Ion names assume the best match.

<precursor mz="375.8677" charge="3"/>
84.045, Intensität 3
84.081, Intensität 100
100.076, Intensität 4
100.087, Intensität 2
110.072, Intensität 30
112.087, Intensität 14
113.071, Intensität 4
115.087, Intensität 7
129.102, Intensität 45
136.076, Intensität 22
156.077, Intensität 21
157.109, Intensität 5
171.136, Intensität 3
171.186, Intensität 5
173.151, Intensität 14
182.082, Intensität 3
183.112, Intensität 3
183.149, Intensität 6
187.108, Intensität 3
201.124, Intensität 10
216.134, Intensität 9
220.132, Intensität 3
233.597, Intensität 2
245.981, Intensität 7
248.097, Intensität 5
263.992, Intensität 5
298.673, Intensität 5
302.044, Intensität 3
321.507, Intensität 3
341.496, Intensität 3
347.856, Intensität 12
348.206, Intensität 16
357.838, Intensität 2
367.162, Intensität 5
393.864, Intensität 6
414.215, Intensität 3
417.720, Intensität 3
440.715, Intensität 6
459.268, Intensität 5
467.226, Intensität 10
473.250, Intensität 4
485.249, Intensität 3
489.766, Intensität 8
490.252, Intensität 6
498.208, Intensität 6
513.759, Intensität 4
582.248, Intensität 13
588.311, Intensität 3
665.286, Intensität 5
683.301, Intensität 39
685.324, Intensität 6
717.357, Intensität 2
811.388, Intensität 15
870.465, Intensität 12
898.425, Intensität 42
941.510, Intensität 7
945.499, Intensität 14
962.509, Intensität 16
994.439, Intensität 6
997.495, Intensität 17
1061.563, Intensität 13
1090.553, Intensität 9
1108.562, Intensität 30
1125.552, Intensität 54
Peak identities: 84.08: immonium K-NH3, 898.43: y7+, 683.30: y5+, 136.08: immonium Y, 997.50: y8+, 811.39: y6+, 112.09: immonium R-NH3, 582.25: y4+, 467.23: y3+, 490.25: y8-H2O++, 440.72: y7-H2O++, 665.29: y5-H2O+, 182.08: y1+, 84.05: immonium E-H2O
Best candidate: KVSKTDREY [very strong, 99%]
Elemental formula: C48H80N14O17
Cleavages seen: 7 of 8
Taxon: Homo sapiens
Order not shown by the fragments: R7-E8

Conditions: Sample source (organism): Homo sapiens. The sample: extract: MHC class I immunoprecipitated peptides. No enzymatic digestion preceded the measurement of these peptides. Instrument | orbitrap.